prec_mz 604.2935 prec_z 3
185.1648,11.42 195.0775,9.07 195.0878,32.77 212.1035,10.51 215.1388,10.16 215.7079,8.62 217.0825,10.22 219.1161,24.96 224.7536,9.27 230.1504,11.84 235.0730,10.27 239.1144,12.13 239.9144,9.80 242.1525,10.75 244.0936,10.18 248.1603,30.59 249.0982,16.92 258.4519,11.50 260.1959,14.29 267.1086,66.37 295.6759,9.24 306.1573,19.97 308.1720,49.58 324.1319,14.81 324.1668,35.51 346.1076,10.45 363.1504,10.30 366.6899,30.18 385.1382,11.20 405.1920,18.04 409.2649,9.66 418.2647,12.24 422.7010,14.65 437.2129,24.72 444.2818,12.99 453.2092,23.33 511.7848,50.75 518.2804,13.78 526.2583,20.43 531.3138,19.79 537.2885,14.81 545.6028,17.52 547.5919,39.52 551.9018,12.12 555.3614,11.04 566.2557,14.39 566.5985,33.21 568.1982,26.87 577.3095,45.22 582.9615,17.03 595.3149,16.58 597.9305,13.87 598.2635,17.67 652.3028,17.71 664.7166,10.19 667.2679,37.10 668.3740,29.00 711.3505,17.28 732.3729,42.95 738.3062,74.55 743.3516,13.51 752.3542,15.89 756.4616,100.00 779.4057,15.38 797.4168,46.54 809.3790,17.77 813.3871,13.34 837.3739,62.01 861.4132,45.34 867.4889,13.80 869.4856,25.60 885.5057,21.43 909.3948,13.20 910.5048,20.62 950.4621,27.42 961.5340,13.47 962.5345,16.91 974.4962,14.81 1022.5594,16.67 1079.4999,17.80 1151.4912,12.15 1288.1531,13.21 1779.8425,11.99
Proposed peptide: LGHEEGDVIEHSM[Oxidation]ITK 99%
PTMs: oxidation on M13; Share of listed intensity explained: 46%; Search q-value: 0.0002; Protein match: Protein translocase subunit SecA (secA, Q8KD18); Organism: Chlorobaculum tepidum; Stretches of unproven order: G6-D7, M13-I14, T15-K16
Annotation: 248.1603 -> y2 | 595.3149 -> y5 | 732.3729 -> y6 | 366.6899 -> y6^2 | 861.4132 -> y7 | 974.4962 -> y8 | 537.2885 -> y9^2 | 752.3542 -> y13^2 | 547.5919 -> y14^3 | 566.5985 -> y15^3 | 308.1720 -> b3 | 437.2129 -> b4 | 566.2557 -> b5 | 738.3062 -> b7 | 837.3739 -> b8 | 950.4621 -> b9 | 1079.4999 -> b10 | 652.3028 -> b12^2 | 230.1504 -> y2-18 | 444.2818 -> y4-64 | 531.3138 -> y5-64 | 577.3095 -> y5-18 | 668.3740 -> y6-64 | 797.4168 -> y7-64 | 422.7010 -> y7-17^2 | 910.5048 -> y8-64 | 743.3516 -> y13-18^2 | 809.3790 -> a8 | 582.9615 -> prec-64^3 | 324.1319 -> internal GHE

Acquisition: The specimen is from Chlorobaculum tepidum TLS. The sample was digested using trypsin. Note that fragmentation was by HCD.